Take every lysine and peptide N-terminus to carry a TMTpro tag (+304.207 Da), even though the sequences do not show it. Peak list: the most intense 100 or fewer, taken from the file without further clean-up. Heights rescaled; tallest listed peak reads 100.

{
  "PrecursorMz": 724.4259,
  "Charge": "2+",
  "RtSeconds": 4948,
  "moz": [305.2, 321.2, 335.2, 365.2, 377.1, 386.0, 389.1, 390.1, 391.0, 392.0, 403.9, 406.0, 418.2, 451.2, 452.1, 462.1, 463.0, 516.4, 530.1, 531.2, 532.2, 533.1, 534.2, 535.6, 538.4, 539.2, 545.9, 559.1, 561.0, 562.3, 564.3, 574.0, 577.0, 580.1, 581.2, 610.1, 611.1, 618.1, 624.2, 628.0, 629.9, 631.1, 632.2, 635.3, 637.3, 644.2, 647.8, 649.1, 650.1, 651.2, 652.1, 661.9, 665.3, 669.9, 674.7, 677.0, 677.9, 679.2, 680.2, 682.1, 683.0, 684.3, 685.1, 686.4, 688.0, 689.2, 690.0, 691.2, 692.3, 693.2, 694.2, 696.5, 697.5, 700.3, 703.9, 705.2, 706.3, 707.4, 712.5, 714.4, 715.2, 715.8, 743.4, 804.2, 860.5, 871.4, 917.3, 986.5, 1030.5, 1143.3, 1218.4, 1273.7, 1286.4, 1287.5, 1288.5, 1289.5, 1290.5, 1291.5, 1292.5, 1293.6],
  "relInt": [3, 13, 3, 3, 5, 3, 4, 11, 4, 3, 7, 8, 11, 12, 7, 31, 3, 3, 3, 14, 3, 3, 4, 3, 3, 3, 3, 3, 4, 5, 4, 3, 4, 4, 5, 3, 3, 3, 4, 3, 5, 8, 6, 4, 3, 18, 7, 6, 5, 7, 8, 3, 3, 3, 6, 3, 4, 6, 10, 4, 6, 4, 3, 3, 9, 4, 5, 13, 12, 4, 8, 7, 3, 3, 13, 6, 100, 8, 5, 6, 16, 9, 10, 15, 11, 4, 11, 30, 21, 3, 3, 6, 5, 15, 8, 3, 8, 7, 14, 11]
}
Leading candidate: LLIVQDASER (0.99)
Molecular formula: C57[13C]7H111N15[15N]2O20; Error: +0.4 ppm; Backbone bonds with an ion: 7 of 9
Fragment matches:
a1	390.1
b1	418.2
y4	462.1
y4 isotope	463.0
b2	531.2
b2 isotope	532.2
y5-H2O	559.1
b3	644.2
y6	705.2
prec-H2O++	715.2
b4	743.4
y7	804.2
b5	871.4
y8	917.3
b6	986.5
y9	1030.5
b9	1273.7

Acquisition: The analysed material came from Homo sapiens. The study examines how the acetyltransferase KAT8 acts within the NSL and MSL complexes in human cells. For this interactome part, FLAG-tagged NSL complex members (KANSL2, KANSL3, KAT8) were immunoprecipitated from THP-1 cells and compared with parental THP-1 cells, four replicates each, multiplexed with TMTpro. Digest: trypsin. Acquisition details: instrument Orbitrap Fusion Lumos, fragmentation CID. Expect fragment mass errors of up to 0.5 m/z.